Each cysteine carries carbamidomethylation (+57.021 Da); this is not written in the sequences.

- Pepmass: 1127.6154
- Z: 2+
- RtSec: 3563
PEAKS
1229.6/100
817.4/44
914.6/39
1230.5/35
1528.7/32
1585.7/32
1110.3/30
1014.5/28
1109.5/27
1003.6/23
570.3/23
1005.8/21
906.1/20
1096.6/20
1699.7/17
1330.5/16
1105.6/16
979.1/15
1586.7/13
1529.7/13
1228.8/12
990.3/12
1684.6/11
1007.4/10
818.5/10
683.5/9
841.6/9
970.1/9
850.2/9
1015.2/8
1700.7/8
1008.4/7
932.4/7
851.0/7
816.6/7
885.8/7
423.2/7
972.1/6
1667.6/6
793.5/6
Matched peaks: {"y3+": 423.2, "y4+": 570.3, "y5+": 683.5, "y14++": 793.5, "y6+": 817.4, "y6+ isotope": 818.5, "y15-H2O++": 841.6, "y15++": 850.2, "y16++": 885.8, "y17++": 914.6, "y7+": 932.4, "y18-H2O++": 970.1, "y18++": 979.1, "y8+": 1003.6, "b11-H2O+": 1007.4, "y19++": 1014.5, "b12-NH3+": 1105.6, "y10+": 1229.6, "y10+ isotope": 1230.5, "y11+": 1330.5, "y13+": 1528.7, "y13+ isotope": 1529.7, "y14+": 1585.7, "y14+ isotope": 1586.7, "b17-NH3+": 1667.6, "b17+": 1684.6, "y15+": 1699.7, "y15+ isotope": 1700.7}
Best candidate: IIAEGANGPTTPEADK[+6.0201]IFLER[+6.0201]
Certainty: 0.99
Modified residues: a heavy SILAC label on K16 and a heavy SILAC label on R21 | Error: +5.3 ppm | Backbone bonds with an ion: 15 of 20 | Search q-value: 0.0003 | Precursor neutral mass: 2253.216 Da | Order not fixed by the main ion series: P9-T10, P12-E13, L19-R21

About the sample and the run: Taxonomy: Mus musculus. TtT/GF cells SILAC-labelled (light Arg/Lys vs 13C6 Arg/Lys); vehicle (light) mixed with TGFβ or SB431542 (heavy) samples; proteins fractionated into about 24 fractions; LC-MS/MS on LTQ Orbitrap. The peptides result from digestion with trypsin. Instrument: LTQ Orbitrap. MS2 resolution: low (0.5 m/z tolerance).